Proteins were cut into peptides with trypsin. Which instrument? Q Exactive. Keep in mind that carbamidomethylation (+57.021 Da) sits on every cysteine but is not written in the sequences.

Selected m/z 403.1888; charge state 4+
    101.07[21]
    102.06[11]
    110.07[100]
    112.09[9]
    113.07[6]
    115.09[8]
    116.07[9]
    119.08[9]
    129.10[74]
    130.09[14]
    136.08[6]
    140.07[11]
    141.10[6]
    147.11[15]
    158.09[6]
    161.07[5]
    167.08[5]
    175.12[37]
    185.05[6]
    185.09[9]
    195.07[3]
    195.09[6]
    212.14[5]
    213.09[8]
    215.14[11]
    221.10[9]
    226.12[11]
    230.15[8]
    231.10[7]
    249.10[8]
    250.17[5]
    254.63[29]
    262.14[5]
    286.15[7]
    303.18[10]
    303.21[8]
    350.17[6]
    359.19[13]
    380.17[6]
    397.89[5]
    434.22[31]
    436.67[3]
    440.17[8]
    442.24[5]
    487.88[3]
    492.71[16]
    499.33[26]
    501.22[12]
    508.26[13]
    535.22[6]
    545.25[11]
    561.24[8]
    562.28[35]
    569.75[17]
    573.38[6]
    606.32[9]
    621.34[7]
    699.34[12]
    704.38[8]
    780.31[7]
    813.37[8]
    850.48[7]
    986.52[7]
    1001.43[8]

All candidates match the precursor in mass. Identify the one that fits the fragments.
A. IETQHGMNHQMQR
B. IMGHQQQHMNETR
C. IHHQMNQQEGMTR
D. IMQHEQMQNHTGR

A - IETQHGMNHQMQR. Matching b and y ions: 11 for A, 1 for B, 1 for C and 1 for D.

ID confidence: very strong
Ions assigned:
101.07: imm(Q)
102.06: imm(E)
110.07: imm(H)
112.09: imm(R-NH3)
158.09: y1-NH3
175.12: y1
195.09: internal-HG
213.09: internal-ET-H2O
215.14: a2
231.10: internal-ET
286.15: y2-NH3
303.18: y2
350.17: y5++
380.17: y9+++
434.22: y3
440.17: internal-HGMN
492.71: y8-NH3++
501.22: y8++
545.25: y4-NH3
561.24: y9-NH3++
562.28: y4
569.75: y9++
699.34: y5
813.37: y6
1001.43: y8